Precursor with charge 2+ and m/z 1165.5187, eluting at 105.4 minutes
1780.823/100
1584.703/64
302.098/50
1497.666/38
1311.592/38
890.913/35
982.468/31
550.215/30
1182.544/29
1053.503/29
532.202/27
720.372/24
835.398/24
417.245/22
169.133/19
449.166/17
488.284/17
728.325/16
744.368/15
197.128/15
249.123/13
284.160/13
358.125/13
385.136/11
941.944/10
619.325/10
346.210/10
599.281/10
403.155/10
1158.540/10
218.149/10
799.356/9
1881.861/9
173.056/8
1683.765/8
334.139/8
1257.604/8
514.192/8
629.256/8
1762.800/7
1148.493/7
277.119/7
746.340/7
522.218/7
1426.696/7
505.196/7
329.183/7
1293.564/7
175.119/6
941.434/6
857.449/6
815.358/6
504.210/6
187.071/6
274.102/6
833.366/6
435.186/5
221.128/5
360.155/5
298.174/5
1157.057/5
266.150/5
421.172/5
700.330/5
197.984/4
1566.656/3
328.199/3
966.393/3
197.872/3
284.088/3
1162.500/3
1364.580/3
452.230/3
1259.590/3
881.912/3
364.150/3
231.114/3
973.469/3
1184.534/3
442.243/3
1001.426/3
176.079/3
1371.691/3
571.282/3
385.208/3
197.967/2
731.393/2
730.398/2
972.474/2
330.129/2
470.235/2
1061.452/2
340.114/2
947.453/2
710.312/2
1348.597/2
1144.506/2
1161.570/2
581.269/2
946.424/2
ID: DGEFTPVSWEEAFDTMAAQAK
Reliability: confident, 99%
Could also be: none
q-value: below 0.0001
Protein: Periplasmic nitrate reductase (napA, A1BB88)
Position in protein: 114-134
Taxon: Paracoccus denitrificans
Measured neutral mass: 2329.023 Da
Order not shown by the fragments: D1-G2, A20-K21
Assigned peaks:
- y(2), 218.149
- y(3), 346.210
- y(4), 417.245
- y(5), 488.284
- y(6), 619.325
- y(7), 720.372
- y(8), 835.398
- y(9), 982.468
- y(10), 1053.503
- y(11), 1182.544
- y(12), 1311.592
- y(13), 1497.666
- y(14), 1584.703
- y(15), 1683.765
- y(16), 1780.823
- y(16)(2+), 890.913
- y(17), 1881.861
- y(17)(2+), 941.434
- b(2), 173.056
- b(3), 302.098
- b(4), 449.166
- b(5), 550.215
- b(7), 746.340
- b(8), 833.366
- b(10), 1148.493
- y(3)-H2O, 328.199
- y(3)-NH3, 329.183
- y(16)-H2O, 1762.800
- y(16)-H2O(2+), 881.912
- b(3)-H2O, 284.088
- b(5)-H2O, 532.202
- b(6)-H2O, 629.256
- b(7)-H2O, 728.325
- b(8)-H2O, 815.358
- b(9)-H2O, 1001.426
- a(3), 274.102
- a(4), 421.172
- a(5), 522.218
- PV-CO internal, 169.133
- GE internal, 187.071
- PV internal, 197.128
- FT-CO internal, 221.128
- FT-H2O internal, 231.114
- FT internal, 249.123
- PVS-H2O internal, 266.150
- EF internal, 277.119
- PVS internal, 284.160
- TPV internal, 298.174
- EEA internal, 330.129
- GEF internal, 334.139
- FDT internal, 364.150
- TPVS internal, 385.208
- GEFT internal, 435.186
- PVSWE internal, 599.281

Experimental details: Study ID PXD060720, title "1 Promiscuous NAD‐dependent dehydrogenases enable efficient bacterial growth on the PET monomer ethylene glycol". Sample species: Paracoccus denitrificans SD1. Sample details: material: cells. Proteolytic enzyme: trypsin. Spectra were recorded on Orbitrap Exploris 480 using HCD fragmentation.